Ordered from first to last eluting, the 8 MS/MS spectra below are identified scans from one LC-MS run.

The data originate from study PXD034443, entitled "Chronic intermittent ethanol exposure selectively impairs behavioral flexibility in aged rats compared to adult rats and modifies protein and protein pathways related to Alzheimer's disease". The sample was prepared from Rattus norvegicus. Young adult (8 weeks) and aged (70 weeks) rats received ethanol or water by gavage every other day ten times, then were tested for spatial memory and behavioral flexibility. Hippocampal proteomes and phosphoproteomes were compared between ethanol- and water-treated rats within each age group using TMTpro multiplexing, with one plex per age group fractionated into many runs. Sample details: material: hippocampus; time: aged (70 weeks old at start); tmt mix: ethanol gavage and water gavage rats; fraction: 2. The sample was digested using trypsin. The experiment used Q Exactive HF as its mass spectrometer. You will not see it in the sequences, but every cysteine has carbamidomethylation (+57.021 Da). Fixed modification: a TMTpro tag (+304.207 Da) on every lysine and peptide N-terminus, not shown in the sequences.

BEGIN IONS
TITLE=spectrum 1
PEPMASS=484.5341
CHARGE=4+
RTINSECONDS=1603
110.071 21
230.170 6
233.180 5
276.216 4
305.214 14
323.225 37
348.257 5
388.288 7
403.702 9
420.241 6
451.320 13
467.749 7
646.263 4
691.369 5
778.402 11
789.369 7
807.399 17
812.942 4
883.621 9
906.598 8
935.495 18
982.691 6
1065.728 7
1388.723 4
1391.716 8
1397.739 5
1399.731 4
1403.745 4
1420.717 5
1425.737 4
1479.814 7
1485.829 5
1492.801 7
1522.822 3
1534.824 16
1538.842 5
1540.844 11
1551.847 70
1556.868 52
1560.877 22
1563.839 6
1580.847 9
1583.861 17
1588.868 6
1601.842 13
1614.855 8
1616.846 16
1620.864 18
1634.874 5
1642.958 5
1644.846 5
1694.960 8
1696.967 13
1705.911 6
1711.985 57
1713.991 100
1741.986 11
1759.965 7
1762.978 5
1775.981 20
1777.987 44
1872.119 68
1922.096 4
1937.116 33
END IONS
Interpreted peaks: 451.320 is y1 +K; 883.621 is y2 +K; 982.691 is y3 +V; 420.241 is b1 +D; 691.369 is b3 +RD; 403.702 is b4++ +D; 1065.728 is y4-CH4SO; 789.369 is b4-NH3; 305.214 is cleaved tag
Assignment: DRDDM(ox)VKK
Match confidence: 90%
Other contenders: n/a
PTMs: oxidation on M5; From protein: Plasma membrane calcium-transporting ATPase 3 (Atp2b3, Q64568); Precursor neutral mass: 1934.107 Da; Stretches of unproven order: R2-D3

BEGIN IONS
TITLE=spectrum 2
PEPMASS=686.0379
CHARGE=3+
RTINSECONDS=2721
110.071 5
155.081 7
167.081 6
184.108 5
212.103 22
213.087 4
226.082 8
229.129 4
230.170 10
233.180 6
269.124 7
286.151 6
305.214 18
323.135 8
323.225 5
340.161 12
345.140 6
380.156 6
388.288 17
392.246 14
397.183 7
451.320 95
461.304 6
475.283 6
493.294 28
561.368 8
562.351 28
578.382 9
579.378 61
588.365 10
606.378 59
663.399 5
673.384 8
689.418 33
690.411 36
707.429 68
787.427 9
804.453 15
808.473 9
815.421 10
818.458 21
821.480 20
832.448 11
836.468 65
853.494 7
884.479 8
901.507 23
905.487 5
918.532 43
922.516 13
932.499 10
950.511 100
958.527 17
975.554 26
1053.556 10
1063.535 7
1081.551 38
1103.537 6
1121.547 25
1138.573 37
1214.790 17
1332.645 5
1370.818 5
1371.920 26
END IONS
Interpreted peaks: 451.320 is y1 +K; 579.378 is y2 +Q; 821.480 is y4 +NQ; 918.532 is y5 +P; 975.554 is y6 +G; 392.246 is b1 +S; 493.294 is b2 +T; 606.378 is b3 +L; 707.429 is b4 +T; 836.468 is b5 +E; 950.511 is b6 +N; 1081.551 is b7 +M; 1138.573 is b8 +G; 561.368 is y2-H2O; 562.351 is y2-NH3; 690.411 is y3-NH3; 804.453 is y4-NH3; 901.507 is y5-NH3; 958.527 is y6-NH3; 475.283 is b2-H2O; 588.365 is b3-H2O; 689.418 is b4-H2O; 818.458 is b5-H2O; 932.499 is b6-H2O; 1063.535 is b7-H2O; 1121.547 is b8-NH3; 1332.645 is b10-NH3; 578.382 is a3; 808.473 is a5; 922.516 is a6; 1053.556 is a7; 155.081 is internal GP; 184.108 is internal PN-CO; 212.103 is internal PN; 269.124 is internal GPN; 340.161 is internal PNQ; 345.140 is internal TEN; 397.183 is internal GPNQ; 305.214 is cleaved tag
Assignment: STLTENMGPNQQK
Match confidence: 99%
Other contenders: n/a
PTMs: only the fixed ones; From protein: E3 SUMO-protein ligase RanBP2 (Ranbp2, A0A8I5YC36); Precursor neutral mass: 2055.092 Da; Stretches of unproven order: N10-Q11

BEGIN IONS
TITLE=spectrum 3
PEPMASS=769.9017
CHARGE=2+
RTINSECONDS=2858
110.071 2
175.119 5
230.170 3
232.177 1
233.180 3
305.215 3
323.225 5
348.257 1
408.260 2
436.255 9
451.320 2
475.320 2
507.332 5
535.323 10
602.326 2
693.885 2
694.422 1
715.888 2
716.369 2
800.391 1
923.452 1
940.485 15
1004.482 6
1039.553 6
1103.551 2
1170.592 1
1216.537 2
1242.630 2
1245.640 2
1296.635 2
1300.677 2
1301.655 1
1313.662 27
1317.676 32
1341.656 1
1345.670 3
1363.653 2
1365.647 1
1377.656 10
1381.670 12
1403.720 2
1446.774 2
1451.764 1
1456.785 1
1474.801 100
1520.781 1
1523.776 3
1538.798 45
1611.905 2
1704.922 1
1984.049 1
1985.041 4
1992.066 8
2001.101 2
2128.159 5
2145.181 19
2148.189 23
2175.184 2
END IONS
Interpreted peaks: 175.119 is y1 +R; 602.326 is y6; 1004.482 is y10; 1103.551 is y11 +V; 436.255 is b1 +M; 535.323 is b2 +V; 940.485 is y10-CH4SO; 1039.553 is y11-CH4SO; 408.260 is a1; 507.332 is a2; 1538.798 is precursor; 305.215 is cleaved tag
Assignment: MVPTGM(ox)GAGLER
Match confidence: 90%
Other contenders: n/a
PTMs: oxidation on M6; From protein: Heterogeneous nuclear ribonucleoprotein M (Hnrnpm, Q62826); Precursor neutral mass: 1537.789 Da; Stretches of unproven order: P3-M6, G7-E11

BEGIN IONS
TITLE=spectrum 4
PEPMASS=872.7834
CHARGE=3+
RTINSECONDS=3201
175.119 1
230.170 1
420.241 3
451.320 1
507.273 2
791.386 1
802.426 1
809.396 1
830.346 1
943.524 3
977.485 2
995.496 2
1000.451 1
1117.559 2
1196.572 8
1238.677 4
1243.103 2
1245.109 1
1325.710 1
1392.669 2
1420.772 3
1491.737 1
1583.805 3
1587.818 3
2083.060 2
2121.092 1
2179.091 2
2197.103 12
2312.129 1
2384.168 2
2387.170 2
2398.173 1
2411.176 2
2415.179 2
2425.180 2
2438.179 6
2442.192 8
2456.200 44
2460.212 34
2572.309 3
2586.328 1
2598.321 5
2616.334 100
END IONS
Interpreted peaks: 175.119 is y1 +R; 830.346 is y7; 1000.451 is y9 +AV; 1196.572 is y11 +PV; 2083.060 is y20; 2197.103 is y21 +N; 420.241 is b1 +D; 809.396 is b5; 995.496 is b7 +VS; 1420.772 is b11; 2121.092 is b18; 1392.669 is y13-NH3; 1491.737 is y14-NH3; 802.426 is y15-H2O++; 2179.091 is y21-H2O; 791.386 is b5-H2O; 977.485 is b7-H2O; 2425.180 is b21-NH3; 2616.334 is precursor
Assignment: DNSSTVSIVGRPVAVSCSYTGR
Match confidence: 90%
Other contenders: n/a
PTMs: only the fixed ones; From protein: Dmx-like 2 (Dmxl2, F1M3W5); Precursor neutral mass: 2615.328 Da; Stretches of unproven order: S3-T5, V6-S7, I8-R11, P12-V13, A14-V15, S16-S18, Y19-G21

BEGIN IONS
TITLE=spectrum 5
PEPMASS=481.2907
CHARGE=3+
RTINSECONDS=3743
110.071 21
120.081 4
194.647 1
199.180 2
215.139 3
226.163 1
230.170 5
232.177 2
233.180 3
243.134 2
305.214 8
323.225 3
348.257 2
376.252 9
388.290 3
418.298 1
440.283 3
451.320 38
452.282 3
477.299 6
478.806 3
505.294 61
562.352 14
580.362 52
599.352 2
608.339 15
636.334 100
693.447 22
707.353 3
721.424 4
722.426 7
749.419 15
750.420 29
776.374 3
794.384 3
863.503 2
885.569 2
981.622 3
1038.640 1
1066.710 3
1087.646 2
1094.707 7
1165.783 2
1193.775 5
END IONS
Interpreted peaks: 451.320 is y1 +K; 226.163 is y1++; 580.362 is y2 +E; 693.447 is y3 +I; 376.252 is b1 +A; 505.294 is b2 +E; 636.334 is b3 +M; 749.419 is b4 +I; 562.352 is y2-H2O; 348.257 is a1; 477.299 is a2; 608.339 is a3; 721.424 is a4; 215.139 is internal IE-CO; 243.134 is internal IE; 305.214 is cleaved tag
Assignment: AEMIIEK
Match confidence: 99%
Other contenders: n/a
PTMs: only the fixed ones; From protein: Retinoid-inducible serine carboxypeptidase (Scpep1, Q920A6); Precursor neutral mass: 1440.850 Da; Stretches of unproven order: none

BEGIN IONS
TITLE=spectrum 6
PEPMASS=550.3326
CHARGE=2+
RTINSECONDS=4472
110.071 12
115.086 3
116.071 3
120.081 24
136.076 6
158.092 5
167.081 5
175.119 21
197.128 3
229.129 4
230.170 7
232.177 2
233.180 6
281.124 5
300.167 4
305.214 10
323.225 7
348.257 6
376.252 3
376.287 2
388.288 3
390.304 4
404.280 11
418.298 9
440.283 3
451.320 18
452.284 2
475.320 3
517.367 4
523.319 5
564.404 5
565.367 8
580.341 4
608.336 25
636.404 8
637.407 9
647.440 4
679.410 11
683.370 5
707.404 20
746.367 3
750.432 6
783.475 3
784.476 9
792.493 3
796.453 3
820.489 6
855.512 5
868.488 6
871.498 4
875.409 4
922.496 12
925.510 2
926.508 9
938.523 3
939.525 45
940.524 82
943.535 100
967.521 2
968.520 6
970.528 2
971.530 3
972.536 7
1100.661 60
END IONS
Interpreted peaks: 175.119 is y1 +R; 418.298 is b1 +L; 565.367 is b2 +F; 636.404 is b3 +A; 783.475 is b4 +F; 158.092 is y1-NH3; 229.129 is y2-NH3; 300.167 is y3-NH3; 390.304 is a1; 120.081 is imm. F; 305.214 is cleaved tag
Assignment: LFAFAAR
Match confidence: 90%
Other contenders: n/a
PTMs: only the fixed ones; From protein: Anoctamin (Ano8, A0A8I6GCQ3); Precursor neutral mass: 1098.651 Da; Stretches of unproven order: none

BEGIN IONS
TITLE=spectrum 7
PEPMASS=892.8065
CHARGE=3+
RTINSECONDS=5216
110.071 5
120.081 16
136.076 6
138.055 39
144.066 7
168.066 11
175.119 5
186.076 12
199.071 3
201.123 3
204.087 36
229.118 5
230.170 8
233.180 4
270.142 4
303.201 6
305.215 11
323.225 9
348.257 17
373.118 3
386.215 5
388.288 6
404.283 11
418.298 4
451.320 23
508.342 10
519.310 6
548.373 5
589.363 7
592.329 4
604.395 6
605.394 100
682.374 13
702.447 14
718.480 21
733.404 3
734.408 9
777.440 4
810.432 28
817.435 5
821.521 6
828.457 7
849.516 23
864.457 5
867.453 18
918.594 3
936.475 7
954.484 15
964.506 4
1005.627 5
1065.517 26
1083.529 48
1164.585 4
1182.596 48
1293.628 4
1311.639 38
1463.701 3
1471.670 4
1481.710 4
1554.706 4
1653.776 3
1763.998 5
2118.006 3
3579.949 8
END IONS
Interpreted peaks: 451.320 is y1 +K; 508.342 is y2 +G; 605.394 is y3 +P; 303.201 is y3++; 718.480 is y4 +L; 918.594 is y6 +SL; 1005.627 is y7 +S; 519.310 is b2 +DV; 682.374 is b3 +Y; 810.432 is b4 +Q; 867.453 is b5 +G; 954.484 is b6 +S; 1083.529 is b7 +E; 1182.596 is b8 +V; 1311.639 is b9 +E; 1471.670 is b10 +C; 936.475 is b6-H2O; 1065.517 is b7-H2O; 1164.585 is b8-H2O; 1293.628 is b9-H2O; 1554.706 is b11-H2O; 1653.776 is b12-H2O; 201.123 is internal TV; 229.118 is internal EV; 136.076 is imm. Y; 305.215 is cleaved tag
Assignment: DVYQGSEVECTVSSLLPGK
Match confidence: 98%
Other contenders: n/a
PTMs: only the fixed ones; From protein: Fibronectin type III domain containing 3a (Fndc3a, A0A8I6AXU9); Precursor neutral mass: 2675.398 Da; Stretches of unproven order: D1-V2, T11-V12, S14-L15

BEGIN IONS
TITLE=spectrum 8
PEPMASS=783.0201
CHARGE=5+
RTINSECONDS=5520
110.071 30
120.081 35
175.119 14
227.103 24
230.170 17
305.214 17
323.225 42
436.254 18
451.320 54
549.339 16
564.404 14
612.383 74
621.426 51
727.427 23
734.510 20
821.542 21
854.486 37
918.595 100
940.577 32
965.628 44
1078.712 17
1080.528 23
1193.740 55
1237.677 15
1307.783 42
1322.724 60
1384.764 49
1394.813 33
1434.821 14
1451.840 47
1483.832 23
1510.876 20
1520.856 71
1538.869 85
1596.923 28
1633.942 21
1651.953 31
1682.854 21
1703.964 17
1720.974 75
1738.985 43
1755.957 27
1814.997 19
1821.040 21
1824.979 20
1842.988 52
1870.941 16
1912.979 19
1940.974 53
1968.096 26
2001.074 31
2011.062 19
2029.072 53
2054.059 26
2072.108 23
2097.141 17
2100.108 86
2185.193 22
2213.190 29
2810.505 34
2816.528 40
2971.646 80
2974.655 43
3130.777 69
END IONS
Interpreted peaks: 175.119 is y1 +R; 612.383 is y5; 854.486 is y7 +QN; 965.628 is b3 +KLD; 1078.712 is b4 +L; 1193.740 is b5 +D; 1307.783 is b6 +N; 1394.813 is b7 +S; 1451.840 is b8 +G; 1538.869 is b9 +S; 1651.953 is b10 +L; 1738.985 is b11 +S; 1520.856 is b9-H2O; 1633.942 is b10-H2O; 1720.974 is b11-H2O; 1821.040 is b12-NH3; 1510.876 is a9; 120.081 is imm. F; 305.214 is cleaved tag
Assignment: KLDLDNSGSLSVEEFM(ox)SLPELQQNPLVQR
Match confidence: 90%
Other contenders: n/a
PTMs: oxidation on M16; From protein: Calcineurin subunit B type 1 (Ppp3r1, P63100); Precursor neutral mass: 3910.064 Da; Stretches of unproven order: K1-D3, V12-Q22, Q23-N24, P25-Q28